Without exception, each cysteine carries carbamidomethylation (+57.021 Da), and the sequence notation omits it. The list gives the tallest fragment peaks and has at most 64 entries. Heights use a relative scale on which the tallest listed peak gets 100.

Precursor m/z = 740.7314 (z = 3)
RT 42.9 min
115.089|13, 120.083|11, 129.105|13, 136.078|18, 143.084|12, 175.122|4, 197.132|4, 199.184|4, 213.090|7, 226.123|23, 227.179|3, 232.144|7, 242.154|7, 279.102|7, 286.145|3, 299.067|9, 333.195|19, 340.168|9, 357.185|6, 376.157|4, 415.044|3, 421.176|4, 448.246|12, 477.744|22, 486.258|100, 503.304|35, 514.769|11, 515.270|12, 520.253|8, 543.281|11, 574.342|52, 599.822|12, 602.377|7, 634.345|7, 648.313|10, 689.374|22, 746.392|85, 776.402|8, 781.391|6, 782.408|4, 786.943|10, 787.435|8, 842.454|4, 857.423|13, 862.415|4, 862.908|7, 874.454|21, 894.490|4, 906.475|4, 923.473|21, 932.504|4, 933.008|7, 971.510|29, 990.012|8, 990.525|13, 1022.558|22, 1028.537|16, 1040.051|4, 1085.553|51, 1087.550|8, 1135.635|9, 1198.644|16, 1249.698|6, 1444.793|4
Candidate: HLQPSGRFVIGGPQGDAGLTGR (very high)
Formula: C96H154N32O29
Precursor error: +7.4 ppm
Explained intensity: 70%
Cleavages seen: 13 of 21
Protein: S-adenosylmethionine synthase isoform type-2 (MAT2A, P31153)
Position in protein: 243-264
Organism: Homo sapiens
Residues the ladder does not order: H1-R7, F8-V9, G18-L19
Peak labels:
120.083: imm(F)
175.122: y1
226.123: int QP
232.144: y2
242.154: int LQ
333.195: y3
340.168: int GGPQ
357.185: int DAGL
477.744: y10-NH3 2+
486.258: y10 2+
503.304: y5
514.769: y11 2+
515.270: y11 2+ iso1
543.281: y12 2+
574.342: y6
599.822: y13 2+
689.374: y7
746.392: y8
857.423: y9-NH3
874.454: y9
906.475: b8-NH3
971.510: y10
1022.558: b9
1028.537: y11
1085.553: y12
1198.644: y13
1249.698: b12
1444.793: y15

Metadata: Sample from Homo sapiens. Precursor fragmentation: HCD.